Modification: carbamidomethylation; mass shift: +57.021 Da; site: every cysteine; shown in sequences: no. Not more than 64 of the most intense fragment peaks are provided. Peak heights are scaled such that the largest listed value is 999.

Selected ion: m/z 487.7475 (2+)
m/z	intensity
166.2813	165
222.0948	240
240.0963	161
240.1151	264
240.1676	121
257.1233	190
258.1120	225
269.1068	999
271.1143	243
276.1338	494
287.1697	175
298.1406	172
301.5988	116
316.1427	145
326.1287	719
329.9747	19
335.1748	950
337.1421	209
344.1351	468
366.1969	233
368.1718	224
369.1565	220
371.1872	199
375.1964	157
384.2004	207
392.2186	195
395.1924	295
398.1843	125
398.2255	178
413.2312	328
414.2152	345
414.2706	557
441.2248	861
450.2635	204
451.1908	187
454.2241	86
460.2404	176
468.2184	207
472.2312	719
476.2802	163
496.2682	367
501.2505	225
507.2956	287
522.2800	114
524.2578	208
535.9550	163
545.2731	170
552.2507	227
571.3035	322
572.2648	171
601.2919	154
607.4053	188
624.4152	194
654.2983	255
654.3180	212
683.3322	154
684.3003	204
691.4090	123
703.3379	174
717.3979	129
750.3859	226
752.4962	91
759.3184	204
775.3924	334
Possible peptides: {"AQGFVHMGK": "almost certain, 98%"}
Modifications: none
Chemical formula: C43H67N13O11S
Calculated monoisotopic mass: 973.4804 Da
Share of listed intensity explained: 16%
Bond coverage: 5 of 8
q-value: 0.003
Precursor neutral mass: 973.480 Da
Termini: one end was not made by the enzyme
Residues whose order the peaks leave open: A1-Q2, M7-K9
Peak assignments: 335.1748: y(3), 472.2312: y(4), 571.3035: y(5), 775.3924: y(7), 257.1233: b(3), 454.2241: y(4)-H2O, 240.0963: b(3)-NH3

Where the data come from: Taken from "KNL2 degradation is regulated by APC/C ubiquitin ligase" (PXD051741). The specimen is from Arabidopsis thaliana. The digesting enzyme was trypsin. The instrument used was maXis.